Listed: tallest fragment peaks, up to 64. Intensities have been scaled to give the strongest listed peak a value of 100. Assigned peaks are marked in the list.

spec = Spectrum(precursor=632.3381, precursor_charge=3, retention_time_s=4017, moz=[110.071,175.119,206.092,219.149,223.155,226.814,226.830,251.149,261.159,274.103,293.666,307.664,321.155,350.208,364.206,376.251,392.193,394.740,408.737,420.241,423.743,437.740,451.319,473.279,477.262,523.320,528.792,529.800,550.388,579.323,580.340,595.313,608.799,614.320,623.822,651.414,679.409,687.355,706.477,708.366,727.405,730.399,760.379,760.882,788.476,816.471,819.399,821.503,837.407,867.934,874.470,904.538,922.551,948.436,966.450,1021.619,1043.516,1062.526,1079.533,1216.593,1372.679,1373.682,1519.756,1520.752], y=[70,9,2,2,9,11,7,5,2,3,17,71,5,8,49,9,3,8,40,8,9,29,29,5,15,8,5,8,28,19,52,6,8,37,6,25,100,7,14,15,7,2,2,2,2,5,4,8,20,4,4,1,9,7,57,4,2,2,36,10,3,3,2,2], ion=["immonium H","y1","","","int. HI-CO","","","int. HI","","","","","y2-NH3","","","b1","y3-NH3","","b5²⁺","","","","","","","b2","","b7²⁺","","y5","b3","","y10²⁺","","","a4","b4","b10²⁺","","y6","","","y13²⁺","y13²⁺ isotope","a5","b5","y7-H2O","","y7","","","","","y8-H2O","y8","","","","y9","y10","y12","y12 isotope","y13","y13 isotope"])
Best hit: [TMTpro]-AFGVHIEEEGLAYR
Match probability: 0.99
Chemical formula: C80[13C]7H132N20[15N]2O25
Bond coverage: 11 of 13
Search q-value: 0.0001
Protein match: Alkyl hydroperoxide reductase C (ahpC, Q6MK92)
Organism: Bdellovibrio bacteriovorus
Residues whose order the peaks leave open: L11-Y13

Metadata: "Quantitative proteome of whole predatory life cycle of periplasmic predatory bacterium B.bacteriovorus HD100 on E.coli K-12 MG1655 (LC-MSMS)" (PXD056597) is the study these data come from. The sample analysed here came from Bdellovibrio bacteriovorus HD100. Recorded for this sample: strain: HD100 and K-12 MG1655; material: cell pellet; genotype: wild type; medium: Ca/HEPES buffer. The digesting enzyme was trypsin. Instrument: Orbitrap Fusion Lumos.